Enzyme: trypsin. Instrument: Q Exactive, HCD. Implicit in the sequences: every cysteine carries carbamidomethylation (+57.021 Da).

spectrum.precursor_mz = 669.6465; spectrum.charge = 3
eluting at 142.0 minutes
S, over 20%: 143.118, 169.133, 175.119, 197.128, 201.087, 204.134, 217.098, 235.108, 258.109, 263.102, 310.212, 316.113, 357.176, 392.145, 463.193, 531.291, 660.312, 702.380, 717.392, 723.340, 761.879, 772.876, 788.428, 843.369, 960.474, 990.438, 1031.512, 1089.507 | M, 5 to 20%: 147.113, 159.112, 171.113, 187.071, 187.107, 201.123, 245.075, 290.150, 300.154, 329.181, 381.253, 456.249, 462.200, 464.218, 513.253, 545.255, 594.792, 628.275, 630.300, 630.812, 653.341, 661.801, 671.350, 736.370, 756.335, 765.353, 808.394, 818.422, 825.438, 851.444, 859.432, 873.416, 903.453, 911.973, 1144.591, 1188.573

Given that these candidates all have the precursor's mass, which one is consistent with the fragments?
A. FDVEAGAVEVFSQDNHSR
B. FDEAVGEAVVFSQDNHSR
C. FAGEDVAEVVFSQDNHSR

B

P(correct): 99%
Ion assignments:
175.119	y1
235.108	a2
258.109	internal GEA
263.102	b2
300.154	internal EAV
316.113	internal DEA
357.176	internal EAVG
392.145	b3
513.253	y4
545.255	y9++
594.792	y10++
628.275	y5
723.340	y13++
756.335	y6
772.876	y14++
808.394	y15++
843.369	y7
990.438	y8
1089.507	y9
1188.573	y10